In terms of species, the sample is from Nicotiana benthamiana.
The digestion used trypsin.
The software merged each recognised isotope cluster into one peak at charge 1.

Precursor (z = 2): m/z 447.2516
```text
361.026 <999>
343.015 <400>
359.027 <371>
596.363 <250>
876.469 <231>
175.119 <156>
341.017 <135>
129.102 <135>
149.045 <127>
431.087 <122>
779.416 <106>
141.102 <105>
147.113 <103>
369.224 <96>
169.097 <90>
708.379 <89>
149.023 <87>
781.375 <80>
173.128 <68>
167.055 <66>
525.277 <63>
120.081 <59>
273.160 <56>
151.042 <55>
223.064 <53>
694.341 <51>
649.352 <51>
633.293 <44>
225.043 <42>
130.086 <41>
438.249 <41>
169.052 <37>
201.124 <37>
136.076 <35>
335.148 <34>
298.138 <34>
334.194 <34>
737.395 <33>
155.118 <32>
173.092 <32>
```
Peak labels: y1 at 175.119 | y3 at 369.224 | y5 at 596.363 | b2 at 169.097 | b3 at 298.138 | b5 at 525.277 | y6-NH3 at 708.379 | y7-NH3 at 779.416 | a2 at 141.102 | precursor-H2O++ at 438.249
Rank 1: PAEARPPR - probable
Mods: none
Formula: C38H64N14O11
Calculated monoisotopic mass: 892.4879 Da
Error: +0.8 ppm
Matched intensity: 22%
Backbone bonds with an ion: 4 of 7
Observed mass: 892.489 Da
Order taken from the database: P1-A2, A4-R5